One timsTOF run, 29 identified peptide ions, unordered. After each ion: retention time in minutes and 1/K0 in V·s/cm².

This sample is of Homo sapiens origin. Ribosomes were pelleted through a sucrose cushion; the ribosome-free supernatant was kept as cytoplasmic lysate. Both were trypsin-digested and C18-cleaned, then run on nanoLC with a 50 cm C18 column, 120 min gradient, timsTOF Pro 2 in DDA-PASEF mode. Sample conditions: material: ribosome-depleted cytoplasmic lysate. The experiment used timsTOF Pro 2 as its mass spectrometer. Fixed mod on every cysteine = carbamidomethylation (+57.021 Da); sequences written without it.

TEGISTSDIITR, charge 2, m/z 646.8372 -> 1/K0 0.930, RT 52.8 min
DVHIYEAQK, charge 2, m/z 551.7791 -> 1/K0 0.907, RT 24.9 min
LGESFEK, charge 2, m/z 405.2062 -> 1/K0 0.735, RT 25.0 min
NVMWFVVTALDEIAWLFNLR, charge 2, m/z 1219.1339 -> 1/K0 1.298, RT 108.8 min
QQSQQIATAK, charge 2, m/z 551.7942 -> 1/K0 0.859, RT 11.2 min
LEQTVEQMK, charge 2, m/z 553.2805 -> 1/K0 0.869, RT 25.4 min
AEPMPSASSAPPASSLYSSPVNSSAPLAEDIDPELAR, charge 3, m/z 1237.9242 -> 1/K0 1.140, RT 97.2 min
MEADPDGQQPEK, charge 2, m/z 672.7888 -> 1/K0 0.927, RT 16.5 min
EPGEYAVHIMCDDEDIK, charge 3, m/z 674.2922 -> 1/K0 0.858, RT 61.6 min
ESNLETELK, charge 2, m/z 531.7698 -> 1/K0 0.855, RT 34.3 min
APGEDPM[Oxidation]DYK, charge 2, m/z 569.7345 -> 1/K0 0.871, RT 19.5 min
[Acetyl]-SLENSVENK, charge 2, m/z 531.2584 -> 1/K0 0.819, RT 11.3 min
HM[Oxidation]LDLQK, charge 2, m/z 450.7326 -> 1/K0 0.804, RT 15.8 min
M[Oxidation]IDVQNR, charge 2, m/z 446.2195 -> 1/K0 0.778, RT 16.0 min
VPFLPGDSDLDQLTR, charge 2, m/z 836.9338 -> 1/K0 1.054, RT 90.0 min
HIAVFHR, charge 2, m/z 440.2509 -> 1/K0 0.789, RT 17.3 min
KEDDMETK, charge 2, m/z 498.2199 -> 1/K0 0.793, RT 8.5 min
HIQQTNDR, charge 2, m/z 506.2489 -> 1/K0 0.807, RT 4.9 min
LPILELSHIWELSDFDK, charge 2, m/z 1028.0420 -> 1/K0 1.242, RT 104.5 min
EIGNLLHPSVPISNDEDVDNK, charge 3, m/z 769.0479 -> 1/K0 0.925, RT 71.8 min
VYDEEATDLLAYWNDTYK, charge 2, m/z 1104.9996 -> 1/K0 1.228, RT 103.2 min
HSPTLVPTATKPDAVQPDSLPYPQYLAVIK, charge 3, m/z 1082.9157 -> 1/K0 1.105, RT 89.3 min
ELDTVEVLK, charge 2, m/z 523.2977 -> 1/K0 0.857, RT 57.5 min
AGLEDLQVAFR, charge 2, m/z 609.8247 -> 1/K0 0.909, RT 79.9 min
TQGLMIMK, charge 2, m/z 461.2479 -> 1/K0 0.805, RT 50.8 min
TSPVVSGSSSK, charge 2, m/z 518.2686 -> 1/K0 0.815, RT 12.1 min
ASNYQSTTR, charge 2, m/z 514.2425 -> 1/K0 0.817, RT 9.1 min
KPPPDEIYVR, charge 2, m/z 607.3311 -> 1/K0 0.910, RT 30.2 min
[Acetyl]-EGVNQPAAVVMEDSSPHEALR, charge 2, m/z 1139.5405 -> 1/K0 1.207, RT 63.8 min